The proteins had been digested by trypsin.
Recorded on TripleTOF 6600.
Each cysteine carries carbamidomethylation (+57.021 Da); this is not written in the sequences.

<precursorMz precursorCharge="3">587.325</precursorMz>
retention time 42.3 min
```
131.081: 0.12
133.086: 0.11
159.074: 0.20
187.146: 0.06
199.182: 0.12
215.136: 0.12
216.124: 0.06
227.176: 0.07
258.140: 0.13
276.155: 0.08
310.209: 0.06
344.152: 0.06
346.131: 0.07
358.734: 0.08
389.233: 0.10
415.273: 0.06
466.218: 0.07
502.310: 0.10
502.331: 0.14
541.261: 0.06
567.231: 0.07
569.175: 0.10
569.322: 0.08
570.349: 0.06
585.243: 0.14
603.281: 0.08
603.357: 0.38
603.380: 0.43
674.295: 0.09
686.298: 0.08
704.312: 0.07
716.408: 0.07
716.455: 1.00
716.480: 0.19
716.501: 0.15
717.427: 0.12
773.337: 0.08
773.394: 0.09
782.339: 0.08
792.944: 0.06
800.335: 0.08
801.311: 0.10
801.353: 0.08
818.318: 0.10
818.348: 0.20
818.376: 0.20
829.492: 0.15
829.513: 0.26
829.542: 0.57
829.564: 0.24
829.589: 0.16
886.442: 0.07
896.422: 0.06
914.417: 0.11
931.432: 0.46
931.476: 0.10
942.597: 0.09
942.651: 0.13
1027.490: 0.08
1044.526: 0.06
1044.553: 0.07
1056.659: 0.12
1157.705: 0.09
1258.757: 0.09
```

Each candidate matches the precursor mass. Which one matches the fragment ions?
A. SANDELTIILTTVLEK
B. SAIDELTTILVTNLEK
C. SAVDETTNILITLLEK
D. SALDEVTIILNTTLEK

C, namely SAVDETTNILITLLEK. Matched b and y ions by option: 3 for A, 3 for B, 17 for C and 3 for D.

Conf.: firm, 99%
Ion assignments:
716.455  y6
829.542  y7
931.432  b9
603.380  y5
159.074  b2
818.348  b8
585.243  b6-H2O
502.331  y4
258.140  b3
199.182  int. IL-CO
1056.659  y9
131.081  a2
914.417  b9-NH3
389.233  y3
801.311  b8-NH3
1258.757  y11
1157.705  y10
686.298  b7-H2O
1027.490  b10-NH3
276.155  y2
358.734  y6(2+)
800.335  b8-H2O
227.176  int. IL
704.312  b7
792.944  y14-NH3(2+)
1044.526  b10
570.349  y10-H2O(2+)
415.273  y7(2+)